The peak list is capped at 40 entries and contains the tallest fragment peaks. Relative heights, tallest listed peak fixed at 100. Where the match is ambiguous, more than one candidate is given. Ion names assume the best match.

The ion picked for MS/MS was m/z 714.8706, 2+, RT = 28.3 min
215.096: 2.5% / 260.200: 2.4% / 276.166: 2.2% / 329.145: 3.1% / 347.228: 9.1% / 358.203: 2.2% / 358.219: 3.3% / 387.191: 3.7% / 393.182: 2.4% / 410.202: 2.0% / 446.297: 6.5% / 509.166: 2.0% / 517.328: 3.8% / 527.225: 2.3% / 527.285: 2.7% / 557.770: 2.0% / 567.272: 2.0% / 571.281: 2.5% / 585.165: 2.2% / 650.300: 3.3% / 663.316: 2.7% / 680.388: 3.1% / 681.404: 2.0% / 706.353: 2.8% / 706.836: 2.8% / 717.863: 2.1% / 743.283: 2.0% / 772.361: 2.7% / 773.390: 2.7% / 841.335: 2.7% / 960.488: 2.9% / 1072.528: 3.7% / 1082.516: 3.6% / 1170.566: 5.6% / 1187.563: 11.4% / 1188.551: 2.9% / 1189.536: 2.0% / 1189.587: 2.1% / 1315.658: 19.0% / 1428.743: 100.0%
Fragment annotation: y2 (260.200), y3 (347.228), y4 (446.297), y5 (517.328), y6 (680.388), precursor-NH3++ (706.353), y10 (1072.528), b10 (1082.516), y11 (1187.563), y12 (1315.658), precursor (1428.743)
Peptide: LKN[+0.9840]GGDYYAVSLK (very strong)
PTMs: deamidation on N3; Elemental formula: C65H101N15O21; Calculated mass: 1427.7296 Da; Precursor error: -2.1 ppm; Matched intensity: 69%; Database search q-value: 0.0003; Taxon: Caulobacter vibrioides; Neutral mass: 1427.727 Da; Residues the ladder does not order: G4-Y7, L12-K13

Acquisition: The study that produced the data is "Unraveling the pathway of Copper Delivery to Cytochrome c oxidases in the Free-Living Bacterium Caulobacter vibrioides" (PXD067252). Source organism: Caulobacter vibrioides NA1000. Cleavage enzyme: trypsin. For these measurements the instrument was timsTOF Pro.